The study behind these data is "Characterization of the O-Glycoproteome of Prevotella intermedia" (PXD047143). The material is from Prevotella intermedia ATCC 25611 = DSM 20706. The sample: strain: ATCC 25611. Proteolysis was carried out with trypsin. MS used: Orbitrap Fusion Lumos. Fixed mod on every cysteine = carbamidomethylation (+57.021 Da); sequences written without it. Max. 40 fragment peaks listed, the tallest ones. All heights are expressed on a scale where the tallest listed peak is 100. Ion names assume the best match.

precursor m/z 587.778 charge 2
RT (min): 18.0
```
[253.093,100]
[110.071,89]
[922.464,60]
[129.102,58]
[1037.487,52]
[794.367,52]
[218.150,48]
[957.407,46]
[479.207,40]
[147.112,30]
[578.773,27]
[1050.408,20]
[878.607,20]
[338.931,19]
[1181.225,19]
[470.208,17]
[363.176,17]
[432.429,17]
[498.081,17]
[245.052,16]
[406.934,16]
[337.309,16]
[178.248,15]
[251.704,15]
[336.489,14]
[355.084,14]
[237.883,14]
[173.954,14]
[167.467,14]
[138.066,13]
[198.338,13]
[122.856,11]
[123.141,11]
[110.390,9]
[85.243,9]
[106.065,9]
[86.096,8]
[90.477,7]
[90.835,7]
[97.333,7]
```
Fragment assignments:
y1 +K	147.112
y2 +A	218.150
y8	794.367
y9 +K	922.464
y10 +D	1037.487
b2 +HD	253.093
b9	957.407
b9^2+	479.207
y1-18	129.102
b3-18	363.176
precursor-18^2+	578.773
immonium H	110.071
ID: HDKGFGGEEAK
Confidence: confident
Modifications: none; Formula: C50H75N15O18; Monoisotopic mass: 1173.5415 Da; Explained intensity: 62%; Neutral mass: 1173.541 Da; Cleavage: one end was not made by the enzyme; Residues whose order the peaks leave open: G4-E9